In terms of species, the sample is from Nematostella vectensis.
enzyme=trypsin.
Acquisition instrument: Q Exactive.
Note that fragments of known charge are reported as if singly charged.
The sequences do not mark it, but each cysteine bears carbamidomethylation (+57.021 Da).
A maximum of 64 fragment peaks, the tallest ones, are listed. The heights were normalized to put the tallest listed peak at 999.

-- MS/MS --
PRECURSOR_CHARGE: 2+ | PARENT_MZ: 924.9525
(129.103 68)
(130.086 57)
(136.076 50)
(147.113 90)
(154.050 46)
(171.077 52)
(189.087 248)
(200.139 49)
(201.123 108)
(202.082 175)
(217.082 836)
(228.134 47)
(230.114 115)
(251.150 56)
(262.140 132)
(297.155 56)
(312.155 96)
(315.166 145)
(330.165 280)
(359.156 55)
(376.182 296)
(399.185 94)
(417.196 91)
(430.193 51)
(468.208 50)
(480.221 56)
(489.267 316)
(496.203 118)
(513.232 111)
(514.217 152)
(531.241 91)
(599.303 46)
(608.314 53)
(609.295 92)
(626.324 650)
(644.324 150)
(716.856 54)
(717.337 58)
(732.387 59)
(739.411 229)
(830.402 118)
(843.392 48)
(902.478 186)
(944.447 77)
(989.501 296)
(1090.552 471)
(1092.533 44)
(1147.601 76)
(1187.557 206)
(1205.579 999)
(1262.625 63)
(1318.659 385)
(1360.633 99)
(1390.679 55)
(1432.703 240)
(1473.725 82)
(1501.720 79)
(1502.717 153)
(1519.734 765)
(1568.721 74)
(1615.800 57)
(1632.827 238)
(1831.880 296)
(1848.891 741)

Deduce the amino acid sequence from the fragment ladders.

The precursor appears at m/z 924.9525 with charge 2+; its neutral mass is 1847.890 Da.

y series | from C-terminus | start H2O + H+ (19.018):
y1 147.113: +128.095 = K
y2 262.140: +115.027 = D
y3 376.182: +114.042 = N
y4 489.267: +113.085 = L/I
y5 626.324: +137.057 = H
y6 739.411: +113.087 = L/I
y7 902.478: +163.067 = Y
y8 989.501: +87.023 = S
y9 1090.552: +101.051 = T
y10 1205.579: +115.027 = D
y11 1318.659: +113.080 = L/I
y12 1432.703: +114.044 = N
y13 1519.734: +87.031 = S
y14 1632.827: +113.093 = L/I
MH+ exceeds the last y ion by 216.07, corresponding to a mass that would fit D + T, or E + S

b ladder, starting at 1.007 for a proton, read from the N-terminus:
b2 217.082: +216.075 = a mass that would fit D + T, or E + S
b3 330.165: +113.083 = L/I
b4 417.196: +87.031 = S
b5 531.241: +114.045 = N
b6 644.324: +113.083 = L/I
b? 1360.633: +716.309 = an unresolved gap
b? 1473.725: +113.092 = L/I
Beyond the last b ion, up to the whole peptide (MH+, less water): 357.16 = an unresolved gap

These steps get as far as {216.075}LSNLDTSYLHLNDK, leaving the gaps open. L = Leu or Ile.

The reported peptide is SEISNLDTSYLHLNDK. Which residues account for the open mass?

216.075 Da is SE, whose residues add up to 216.075.
Peptide mass: 1847.890 Da (calculated).

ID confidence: near certain
Peaks accounted for: y1-H2O at 129.103, y1-NH3 at 130.086, imm(Y) at 136.076, y1 at 147.113, a2 at 189.087, int NL-CO at 200.139, int IS at 201.123, int SN at 202.082, b2 at 217.082, int NL at 228.134, int LH at 251.150, y2 at 262.140, int ISN-H2O at 297.155, b3-H2O at 312.155, int ISN at 315.166, b3 at 330.165, y3-NH3 at 359.156, y3 at 376.182, b4-H2O at 399.185, b4 at 417.196, int SNLD at 430.193, int HLND at 480.221, y4 at 489.267, b5-H2O at 513.232, b5-NH3 at 514.217, b5 at 531.241, y5-H2O at 608.314, y5-NH3 at 609.295, y5 at 626.324, b6 at 644.324, y12²⁺ at 716.856, y6 at 739.411, b15-NH3²⁺ at 843.392, y7 at 902.478, y8 at 989.501, y9 at 1090.552, y10-H2O at 1187.557, y10 at 1205.579, y11 at 1318.659, b12 at 1360.633, y12 at 1432.703, b13 at 1473.725, y13-H2O at 1501.720, y13-NH3 at 1502.717, y13 at 1519.734, y14-NH3 at 1615.800, y14 at 1632.827, parent at 1848.891